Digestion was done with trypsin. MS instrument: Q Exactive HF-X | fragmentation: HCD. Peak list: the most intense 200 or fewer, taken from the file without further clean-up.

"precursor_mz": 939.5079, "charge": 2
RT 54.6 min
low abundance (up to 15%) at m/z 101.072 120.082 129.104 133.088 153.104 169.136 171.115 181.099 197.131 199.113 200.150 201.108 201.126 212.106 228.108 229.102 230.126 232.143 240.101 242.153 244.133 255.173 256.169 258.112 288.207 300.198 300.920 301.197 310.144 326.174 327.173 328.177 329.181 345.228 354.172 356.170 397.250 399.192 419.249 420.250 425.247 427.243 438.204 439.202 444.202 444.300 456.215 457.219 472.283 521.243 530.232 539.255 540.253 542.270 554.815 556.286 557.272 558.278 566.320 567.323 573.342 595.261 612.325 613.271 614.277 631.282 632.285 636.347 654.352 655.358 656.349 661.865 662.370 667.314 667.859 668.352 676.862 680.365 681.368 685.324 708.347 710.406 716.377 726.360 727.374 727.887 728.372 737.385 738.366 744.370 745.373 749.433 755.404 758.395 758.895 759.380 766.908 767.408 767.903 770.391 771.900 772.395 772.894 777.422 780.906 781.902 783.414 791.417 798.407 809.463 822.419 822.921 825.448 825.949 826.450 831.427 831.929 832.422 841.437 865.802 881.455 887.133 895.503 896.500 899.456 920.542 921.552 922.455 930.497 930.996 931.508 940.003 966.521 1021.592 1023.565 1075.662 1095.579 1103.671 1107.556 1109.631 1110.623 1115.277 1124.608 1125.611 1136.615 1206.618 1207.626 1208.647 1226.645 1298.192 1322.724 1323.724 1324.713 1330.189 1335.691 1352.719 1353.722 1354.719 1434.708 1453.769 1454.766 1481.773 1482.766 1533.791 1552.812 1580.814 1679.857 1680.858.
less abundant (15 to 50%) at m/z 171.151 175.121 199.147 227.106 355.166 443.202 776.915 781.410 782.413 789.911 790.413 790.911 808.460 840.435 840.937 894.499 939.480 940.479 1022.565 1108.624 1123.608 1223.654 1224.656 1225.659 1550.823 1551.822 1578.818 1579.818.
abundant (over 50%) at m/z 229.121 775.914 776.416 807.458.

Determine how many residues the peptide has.
It contains 16 residues.

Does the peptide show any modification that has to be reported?
Negative.

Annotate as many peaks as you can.
175.121 y1 | 288.207 y2 | 419.249 y3 | 566.320 y4 | 680.365 y5 | 781.410 y6 | 894.499 y7 | 1022.565 y8 | 1123.608 y9 | 1224.656 y10 | 1352.719 y11 | 676.862 y11++ | 1481.773 y12 | 1578.818 y13 | 789.911 y13++ | 1679.857 y14 | 840.435 y14++ | 199.147 b2 | 300.198 b3 | 397.250 b4 | 654.352 b6 | 755.404 b7 | 1207.626 y10-NH3 | 1335.691 y11-NH3 | 667.859 y11-H2O++ | 668.352 y11-NH3++ | 780.906 y13-H2O++ | 831.427 y14-H2O++ | 831.929 y14-NH3++ | 881.455 y15-NH3++ | 636.347 b6-H2O | 171.151 a2 | 930.497 precursor-H2O++ | 355.166 int. PEQ | 456.215 int. TPEQ | 685.324 int. PEQTTQ | 101.072 imm(Q) | 120.082 imm(F) | 200.150 b2 iso1 | 356.170 int. PEQ iso1 | 420.250 y3 iso1 | 457.219 int. TPEQ iso1 | 567.323 y4 iso1 | 681.368 y5 iso1 | 782.413 y6 iso1 | 783.414 y6 iso2 | 790.413 y13++ iso1 | 790.911 y13++ iso2 | 791.417 y13++ iso3 | 840.937 y14++ iso1 | 841.437 y14++ iso2 | 895.503 y7 iso1 | 896.500 y7 iso2 | 930.996 precursor-H2O++ iso1 | 1023.565 y8 iso1 | 1124.608 y9 iso1 | 1125.611 y9 iso2 | 1225.659 y10 iso1 | 1353.722 y11 iso1 | 1354.719 y11 iso2 | 1482.766 y12 iso1 | 1579.818 y13 iso1 | 1580.814 y13 iso2 | 1680.858 y14 iso1

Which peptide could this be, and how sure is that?
VVTPEQTTQITNFMIR (99%)

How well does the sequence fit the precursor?
Taking 939.4931 as the calculated m/z, the error equals +15.7 ppm.

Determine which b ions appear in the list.
b2, b3, b4, b6 and b7.

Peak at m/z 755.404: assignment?
mz=755.404; ion=b7; description=the first 7 residues (VVTPEQT), charge 1+

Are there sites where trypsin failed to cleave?
It has none.